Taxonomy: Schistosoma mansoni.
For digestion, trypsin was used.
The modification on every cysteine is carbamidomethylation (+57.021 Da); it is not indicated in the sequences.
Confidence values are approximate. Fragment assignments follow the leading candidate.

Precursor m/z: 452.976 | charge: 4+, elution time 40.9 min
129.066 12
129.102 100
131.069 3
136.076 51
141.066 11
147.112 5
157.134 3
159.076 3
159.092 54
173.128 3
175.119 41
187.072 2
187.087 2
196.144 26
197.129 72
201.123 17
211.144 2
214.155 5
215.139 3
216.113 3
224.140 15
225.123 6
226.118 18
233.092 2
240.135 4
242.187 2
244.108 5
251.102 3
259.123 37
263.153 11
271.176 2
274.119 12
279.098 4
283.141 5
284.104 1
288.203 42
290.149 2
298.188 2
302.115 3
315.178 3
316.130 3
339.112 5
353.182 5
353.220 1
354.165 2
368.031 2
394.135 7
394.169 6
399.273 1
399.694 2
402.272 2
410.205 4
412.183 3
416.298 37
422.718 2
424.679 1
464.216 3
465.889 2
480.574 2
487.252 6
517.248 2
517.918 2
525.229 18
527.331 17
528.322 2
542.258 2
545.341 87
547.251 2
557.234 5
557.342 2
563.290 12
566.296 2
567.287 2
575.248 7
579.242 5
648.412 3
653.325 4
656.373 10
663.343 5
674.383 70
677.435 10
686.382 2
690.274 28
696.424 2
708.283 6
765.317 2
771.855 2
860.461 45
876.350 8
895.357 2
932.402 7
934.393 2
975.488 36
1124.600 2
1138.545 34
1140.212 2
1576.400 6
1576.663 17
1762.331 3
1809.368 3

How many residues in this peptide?
A total of 14 residues.

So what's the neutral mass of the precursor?
The calculation (m/z − 1.00728) × 4 returns 1807.875 Da.

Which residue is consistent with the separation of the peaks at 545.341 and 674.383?
The separation is 129.042, consistent with glutamate (E) at residue mass 129.043.

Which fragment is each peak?
y1 +R = 175.119 | y2 +L = 288.203 | y3 +K = 416.298 | y4 +E = 545.341 | y5 +E = 674.383 | y6 +W = 860.461 | y7 +D = 975.488 | y8 +Y = 1138.545 | y2-NH3 = 271.176 | y3-NH3 = 399.273 | y4-H2O = 527.331 | y5-H2O = 656.373 | b2-H2O = 224.140 | b2-NH3 = 225.123 | b3-H2O = 353.182 | b3-NH3 = 354.165 | b4-H2O = 410.205 | b5-H2O = 525.229 | b6-H2O = 653.325 | b8-NH3 = 932.402 | a2 = 214.155 | int. EG-CO = 159.076 | int. EG = 187.072 | int. KL = 242.187 | int. YD-CO = 251.102 | int. DW-CO = 274.119 | int. YD = 279.098 | int. DW = 302.115 | int. WE = 316.130 | int. GDKY = 464.216 | immonium Y = 136.076 | immonium W = 159.092

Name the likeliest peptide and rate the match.
#1 QLEGDKYDWEEKLR (prob. 99%)